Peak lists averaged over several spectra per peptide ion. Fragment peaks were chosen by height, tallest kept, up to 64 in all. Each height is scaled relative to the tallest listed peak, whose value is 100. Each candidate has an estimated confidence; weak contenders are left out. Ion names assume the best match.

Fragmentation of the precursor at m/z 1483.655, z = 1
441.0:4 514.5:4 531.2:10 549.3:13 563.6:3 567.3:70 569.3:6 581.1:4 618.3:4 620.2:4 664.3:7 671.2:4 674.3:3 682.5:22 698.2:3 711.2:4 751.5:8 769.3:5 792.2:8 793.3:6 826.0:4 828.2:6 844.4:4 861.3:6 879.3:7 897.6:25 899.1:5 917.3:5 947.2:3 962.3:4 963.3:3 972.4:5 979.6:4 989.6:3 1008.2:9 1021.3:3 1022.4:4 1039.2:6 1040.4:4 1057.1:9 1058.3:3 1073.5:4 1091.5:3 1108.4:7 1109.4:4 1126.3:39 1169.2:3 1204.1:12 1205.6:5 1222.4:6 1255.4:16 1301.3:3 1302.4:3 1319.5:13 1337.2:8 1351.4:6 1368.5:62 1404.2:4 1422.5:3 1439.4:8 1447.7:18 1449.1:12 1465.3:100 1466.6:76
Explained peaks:
567.3  y5
1126.3  y10
1255.4  y11 +E
1368.5  y12 +L
549.3  y5-H2O
792.2  y7-H2O
1057.1  b10-H2O
1319.5  b12-H2O
1465.3  parent-H2O
1466.6  parent-NH3
Proposed sequence: DLETQSQDGTFDK - 99%
Molecular formula: C61H94N16O27 | Calculated monoisotopic mass: 1482.6474 Da | Explained intensity: 56% | Taxon: Escherichia coli

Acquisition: The origin of the sample is Escherichia coli. MS/MS fragmentation: CID. Fragments were measured at unit resolution, so match them within 0.5 m/z.